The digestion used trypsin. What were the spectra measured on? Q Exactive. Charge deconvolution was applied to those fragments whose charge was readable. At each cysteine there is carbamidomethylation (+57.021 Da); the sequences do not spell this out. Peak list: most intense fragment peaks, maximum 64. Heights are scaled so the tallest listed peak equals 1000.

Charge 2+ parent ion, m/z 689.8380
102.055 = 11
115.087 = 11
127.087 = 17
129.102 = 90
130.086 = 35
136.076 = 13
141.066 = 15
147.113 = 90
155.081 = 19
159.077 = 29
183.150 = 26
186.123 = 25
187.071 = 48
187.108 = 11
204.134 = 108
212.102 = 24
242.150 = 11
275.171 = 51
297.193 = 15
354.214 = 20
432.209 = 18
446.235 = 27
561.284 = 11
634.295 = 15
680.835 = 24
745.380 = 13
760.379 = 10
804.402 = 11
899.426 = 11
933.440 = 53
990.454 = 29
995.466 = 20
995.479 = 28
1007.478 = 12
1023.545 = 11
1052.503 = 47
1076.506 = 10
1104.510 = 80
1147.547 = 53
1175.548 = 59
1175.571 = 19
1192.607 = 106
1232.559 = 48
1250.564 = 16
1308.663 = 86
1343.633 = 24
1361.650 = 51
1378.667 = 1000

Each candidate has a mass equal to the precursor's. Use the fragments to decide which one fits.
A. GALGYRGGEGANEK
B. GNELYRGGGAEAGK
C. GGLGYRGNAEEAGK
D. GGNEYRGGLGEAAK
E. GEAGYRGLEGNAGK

Pick E, GEAGYRGLEGNAGK.

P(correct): 0.99
Interpreted peaks: y1 147.11 | y2 204.13 | y3 275.17 | y5 446.24 | y8 745.38 | y11 2+ 561.28 | y12 1192.61 | b2 187.07 | b6 634.30 | b8 804.40 | b9 933.44 | b10 990.45 | b11 1104.51 | b12 1175.55 | b13 1232.56 | y1-H2O 129.10 | y1-NH3 130.09 | y2-H2O 186.12 | y2-NH3 187.11 | y12-NH3 1175.57 | a2 159.08 | a11 1076.51 | a12 1147.55 | p-H2O 2+ 680.84 | p 1378.67 | immonium E 102.06 | immonium Y 136.08